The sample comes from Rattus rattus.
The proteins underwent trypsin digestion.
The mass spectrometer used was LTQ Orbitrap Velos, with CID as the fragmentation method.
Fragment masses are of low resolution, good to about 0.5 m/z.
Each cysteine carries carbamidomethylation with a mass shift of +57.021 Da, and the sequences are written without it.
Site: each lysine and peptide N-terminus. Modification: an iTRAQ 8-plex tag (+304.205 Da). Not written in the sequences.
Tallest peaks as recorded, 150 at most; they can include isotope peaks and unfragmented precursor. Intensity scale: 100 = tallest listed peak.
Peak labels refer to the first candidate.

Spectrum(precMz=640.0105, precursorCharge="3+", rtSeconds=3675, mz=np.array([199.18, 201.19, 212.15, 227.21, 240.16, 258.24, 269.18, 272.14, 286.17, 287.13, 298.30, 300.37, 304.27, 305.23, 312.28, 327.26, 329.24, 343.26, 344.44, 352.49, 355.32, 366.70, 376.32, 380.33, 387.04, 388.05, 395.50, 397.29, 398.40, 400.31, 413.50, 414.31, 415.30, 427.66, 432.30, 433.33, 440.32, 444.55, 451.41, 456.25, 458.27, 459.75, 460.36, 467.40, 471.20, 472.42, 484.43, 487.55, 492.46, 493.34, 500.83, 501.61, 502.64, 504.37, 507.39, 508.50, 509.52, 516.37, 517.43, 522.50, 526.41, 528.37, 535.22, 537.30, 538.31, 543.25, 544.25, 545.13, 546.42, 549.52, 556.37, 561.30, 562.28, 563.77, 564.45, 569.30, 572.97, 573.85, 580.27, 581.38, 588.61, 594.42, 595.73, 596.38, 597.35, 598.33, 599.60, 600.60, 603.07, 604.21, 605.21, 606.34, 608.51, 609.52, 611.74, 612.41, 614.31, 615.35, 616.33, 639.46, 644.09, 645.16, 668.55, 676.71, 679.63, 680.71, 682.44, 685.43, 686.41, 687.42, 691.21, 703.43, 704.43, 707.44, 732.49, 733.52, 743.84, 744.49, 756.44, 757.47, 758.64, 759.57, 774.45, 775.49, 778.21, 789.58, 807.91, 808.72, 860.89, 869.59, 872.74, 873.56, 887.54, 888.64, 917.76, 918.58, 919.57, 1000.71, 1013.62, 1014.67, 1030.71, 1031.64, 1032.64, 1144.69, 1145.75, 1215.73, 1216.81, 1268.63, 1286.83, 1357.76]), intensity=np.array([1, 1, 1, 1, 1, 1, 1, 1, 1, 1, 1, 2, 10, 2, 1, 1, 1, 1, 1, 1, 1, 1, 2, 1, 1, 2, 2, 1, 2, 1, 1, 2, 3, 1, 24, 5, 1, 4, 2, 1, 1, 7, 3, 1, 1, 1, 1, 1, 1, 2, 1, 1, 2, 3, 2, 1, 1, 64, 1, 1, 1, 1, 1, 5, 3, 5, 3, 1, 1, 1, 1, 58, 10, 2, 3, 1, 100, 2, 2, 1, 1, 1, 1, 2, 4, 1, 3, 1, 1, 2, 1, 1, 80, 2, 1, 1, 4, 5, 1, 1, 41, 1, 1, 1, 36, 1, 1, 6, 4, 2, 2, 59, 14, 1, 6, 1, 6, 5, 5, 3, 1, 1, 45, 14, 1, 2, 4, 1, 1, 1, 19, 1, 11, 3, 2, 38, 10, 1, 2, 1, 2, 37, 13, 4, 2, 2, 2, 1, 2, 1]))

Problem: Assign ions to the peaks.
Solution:
- 304.27: y2
- 388.05: y7 2+
- 414.31: y3-H2O
- 415.30: y3-NH3
- 432.30: y3
- 433.33: y3 isotope
- 444.55: y8 2+
- 504.37: b2
- 516.37: b7 2+
- 543.25: y4-H2O
- 561.30: y4
- 562.28: y4 isotope
- 572.97: b8 2+
- 599.60: b9-H2O 2+
- 608.51: b9 2+
- 614.31: y5-H2O
- 615.35: y5-NH3
- 616.33: y5-NH3 isotope
- 644.09: b10 2+
- 679.63: b11 2+
- 685.43: y6-H2O
- 703.43: y6
- 704.43: y6 isotope
- 732.49: b4
- 733.52: b4 isotope
- 756.44: y7-H2O
- 774.45: y7
- 775.49: y7 isotope
- 789.58: b5
- 807.91: b13 2+
- 872.74: b14 2+
- 887.54: y8
- 888.64: y8 isotope
- 918.58: b6
- 919.57: b6 isotope
- 1013.62: b7-H2O
- 1014.67: b7-H2O isotope
- 1031.64: b7
- 1032.64: b7 isotope
- 1144.69: b8
- 1145.75: b8 isotope
- 1215.73: b9
- 1216.81: b9 isotope

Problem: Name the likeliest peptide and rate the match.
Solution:
* AQDLGELLAAAEQER, 0.99

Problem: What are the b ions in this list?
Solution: b2, b4, b5, b6, b7, b8, b9, b10, b11, b13 and b14.